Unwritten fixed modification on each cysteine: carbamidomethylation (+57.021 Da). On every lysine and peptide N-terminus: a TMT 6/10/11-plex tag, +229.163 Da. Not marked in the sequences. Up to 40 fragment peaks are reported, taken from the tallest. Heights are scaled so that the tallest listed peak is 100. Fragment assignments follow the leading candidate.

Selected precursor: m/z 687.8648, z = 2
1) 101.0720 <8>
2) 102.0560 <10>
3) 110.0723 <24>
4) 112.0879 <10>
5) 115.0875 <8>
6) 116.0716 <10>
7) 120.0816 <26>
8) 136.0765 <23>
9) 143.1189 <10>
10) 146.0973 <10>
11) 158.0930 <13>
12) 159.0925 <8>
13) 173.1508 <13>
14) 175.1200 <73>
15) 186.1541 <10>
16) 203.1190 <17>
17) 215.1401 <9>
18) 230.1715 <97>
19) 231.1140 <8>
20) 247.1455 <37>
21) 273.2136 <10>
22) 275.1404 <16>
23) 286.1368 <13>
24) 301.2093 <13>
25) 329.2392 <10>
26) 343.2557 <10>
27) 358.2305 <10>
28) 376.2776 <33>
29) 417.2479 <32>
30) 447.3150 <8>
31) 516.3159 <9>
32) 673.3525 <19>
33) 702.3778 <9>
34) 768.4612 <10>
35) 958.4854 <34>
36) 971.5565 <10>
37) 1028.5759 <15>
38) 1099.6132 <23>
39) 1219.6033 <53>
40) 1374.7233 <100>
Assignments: y1 +R (175.1200); y3 +IE (417.2479); y6 +LGD (702.3778); b1 +A (301.2093); b2 +G (358.2305); b4 +WE (673.3525); b7 +LGD (958.4854); y1-NH3 (158.0930); a1 (273.2136); a3 (516.3159); precursor (1374.7233); immonium E (102.0560); immonium R-NH3 (112.0879); immonium W (159.0925); tag ion (230.1715)
Putative IDs:
1. AGWELGDIER | very strong
Modifications: only the fixed ones; Formula: C58[13C]4H96N15[15N]O19; Calculated mass: 1373.7142 Da; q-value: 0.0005; Protein: Acetyl-CoA acetyltransferase (H16_A1713, Q0K0C1); Position in protein: 305-314; Precursor neutral mass: 1373.715 Da; Order not shown by the fragments: W3-E4, L5-D7, I8-E9

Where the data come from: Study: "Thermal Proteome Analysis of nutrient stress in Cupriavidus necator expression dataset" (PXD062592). The sample derives from Cupriavidus necator H16. Sample details: strain: H16; material: cells. Digestion of the proteins employed trypsin. Mass spectrometer used: Q Exactive. The software merged each recognised isotope cluster into one peak at charge 1.